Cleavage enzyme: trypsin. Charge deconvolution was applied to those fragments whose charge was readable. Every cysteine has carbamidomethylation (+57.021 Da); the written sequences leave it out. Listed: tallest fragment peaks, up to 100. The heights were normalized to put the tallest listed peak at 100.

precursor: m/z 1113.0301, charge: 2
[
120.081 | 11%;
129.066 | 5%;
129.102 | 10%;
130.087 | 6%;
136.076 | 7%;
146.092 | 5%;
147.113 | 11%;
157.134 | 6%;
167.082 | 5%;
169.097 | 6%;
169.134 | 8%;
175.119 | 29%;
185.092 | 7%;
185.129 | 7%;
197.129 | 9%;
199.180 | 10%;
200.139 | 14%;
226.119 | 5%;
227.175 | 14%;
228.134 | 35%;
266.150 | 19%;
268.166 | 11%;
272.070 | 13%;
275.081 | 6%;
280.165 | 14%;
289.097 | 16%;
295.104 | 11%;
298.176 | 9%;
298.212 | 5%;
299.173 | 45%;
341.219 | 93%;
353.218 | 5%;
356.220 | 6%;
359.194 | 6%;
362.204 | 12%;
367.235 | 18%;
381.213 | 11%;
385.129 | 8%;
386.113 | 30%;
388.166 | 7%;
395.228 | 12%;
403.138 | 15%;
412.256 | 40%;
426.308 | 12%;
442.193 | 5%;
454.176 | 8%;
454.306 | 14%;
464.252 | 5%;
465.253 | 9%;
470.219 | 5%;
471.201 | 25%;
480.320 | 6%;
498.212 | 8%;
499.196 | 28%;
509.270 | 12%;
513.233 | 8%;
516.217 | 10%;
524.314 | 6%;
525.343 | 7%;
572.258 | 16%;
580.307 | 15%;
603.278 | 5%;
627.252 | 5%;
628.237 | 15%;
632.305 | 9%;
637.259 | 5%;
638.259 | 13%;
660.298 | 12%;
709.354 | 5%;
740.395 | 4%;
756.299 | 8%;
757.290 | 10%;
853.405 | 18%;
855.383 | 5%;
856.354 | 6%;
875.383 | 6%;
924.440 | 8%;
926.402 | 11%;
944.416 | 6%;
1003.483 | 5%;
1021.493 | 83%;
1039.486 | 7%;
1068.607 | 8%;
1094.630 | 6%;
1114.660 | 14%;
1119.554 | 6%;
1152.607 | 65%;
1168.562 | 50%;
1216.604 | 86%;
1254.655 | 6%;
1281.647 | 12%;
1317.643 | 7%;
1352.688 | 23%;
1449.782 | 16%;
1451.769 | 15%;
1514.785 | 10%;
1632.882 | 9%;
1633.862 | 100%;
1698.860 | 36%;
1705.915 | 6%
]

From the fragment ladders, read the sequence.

Precursor m/z = 1113.0301, charge = 2+, neutral mass = 2224.046 Da.

Start at 19.018 (water plus a proton) and follow the y series from the C-terminus:
y1 147.113: +128.095 = K
y3 362.204: +215.091 = possibly N + T, or Q + S
y4 509.270: +147.066 = F
y5 580.307: +71.037 = A
y6 709.354: +129.047 = E
y8 853.405: +144.051 = possibly G + S
y9 924.440: +71.035 = A
y10 1021.493: +97.053 = P
y11 1168.562: +147.069 = F
y12 1281.647: +113.085 = L/I
y13 1352.688: +71.041 = A
y14 1451.769: +99.081 = V
Delta mass, final y ion to intact peptide (MH+): 773.28 = unidentified residues

b series from the N-terminal end, starting value H+ (1.007):
b2 289.097: +288.090 = possibly C(+57.02) + Q
b3 403.138: +114.041 = N
b4 516.217: +113.079 = L/I
b(n) 944.416: +428.199 = unidentified residues

The complement of y 1451.769 lies 258.07 from b 516.217: tentatively E + E

Together the steps give <288.090>NL<258.07>VALFPA<144.051>EAF<215.091>K, with each open stretch written as its mass. Each L may be isoleucine.

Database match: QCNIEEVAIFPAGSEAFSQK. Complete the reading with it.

288.090 = QC(cam) (calculated 288.089)
258.07 = EE (calculated 258.085)
144.051 = GS (calculated 144.053)
215.091 = SQ (calculated 215.091)
Calculated mass 2224.047 Da; observed 2224.046 Da.

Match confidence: 0.99
Fragment ions:
| m/z | ion |
|---|---|
| 147.113 | y1 |
| 362.204 | y3 |
| 509.270 | y4 |
| 580.307 | y5 |
| 709.354 | y6 |
| 853.405 | y8 |
| 924.440 | y9 |
| 1021.493 | y10 |
| 1168.562 | y11 |
| 1281.647 | y12 |
| 1352.688 | y13 |
| 1451.769 | y14 |
| 289.097 | b2 |
| 403.138 | b3 |
| 516.217 | b4 |
| 944.416 | b8 |
| 129.102 | y1-H2O |
| 130.087 | y1-NH3 |
| 1003.483 | y10-H2O |
| 272.070 | b2-NH3 |
| 385.129 | b3-H2O |
| 386.113 | b3-NH3 |
| 498.212 | b4-H2O |
| 499.196 | b4-NH3 |
| 627.252 | b5-H2O |
| 628.237 | b5-NH3 |
| 756.299 | b6-H2O |
| 757.290 | b6-NH3 |
| 856.354 | b7-NH3 |
| 926.402 | b8-H2O |
| 1039.486 | b9-H2O |
| 226.119 | internal PAG |
| 388.166 | internal CNI |
| 442.193 | internal PAGSE |
| 513.233 | internal PAGSEA |
| 120.081 | Imm-F |